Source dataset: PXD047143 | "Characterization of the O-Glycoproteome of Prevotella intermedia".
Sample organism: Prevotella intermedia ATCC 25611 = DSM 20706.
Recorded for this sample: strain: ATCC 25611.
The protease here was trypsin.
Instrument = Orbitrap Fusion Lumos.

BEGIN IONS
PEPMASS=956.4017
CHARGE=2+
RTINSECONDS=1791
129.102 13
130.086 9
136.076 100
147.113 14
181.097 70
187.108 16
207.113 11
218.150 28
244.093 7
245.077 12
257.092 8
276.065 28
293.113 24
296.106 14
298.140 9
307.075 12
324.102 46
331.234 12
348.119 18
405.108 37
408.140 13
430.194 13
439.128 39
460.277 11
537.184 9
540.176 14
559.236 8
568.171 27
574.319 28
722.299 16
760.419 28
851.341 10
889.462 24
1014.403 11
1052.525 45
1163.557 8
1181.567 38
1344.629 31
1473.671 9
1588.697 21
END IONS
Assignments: y1 (147.11), y2 (218.15), y3 (331.23), y4 (460.28), y5 (574.32), y6 (760.42), y7 (889.46), y8 (1052.53), y9 (1181.57), y10 (1344.63), y11 (1473.67), y12 (1588.70), b2 (324.10), b3 (439.13), b4 (568.17), y1-H2O (129.10), y1-NH3 (130.09), y9-H2O (1163.56), a2 (296.11), a4 (540.18), NE internal (244.09), DE internal (245.08), C[Carbamidomethyl]D internal (276.07), EY internal (293.11), C[Carbamidomethyl]DE internal (405.11), DEY internal (408.14), EK[Carboxymethyl]N internal (430.19), DEYE internal (537.18), EK[Carboxymethyl]NE internal (559.24), Imm-Y (136.08)
Sequence: YC[Carbamidomethyl]DEYEYEK[Carboxymethyl]NEIAK - 0.75
Observed mass: 1910.789 Da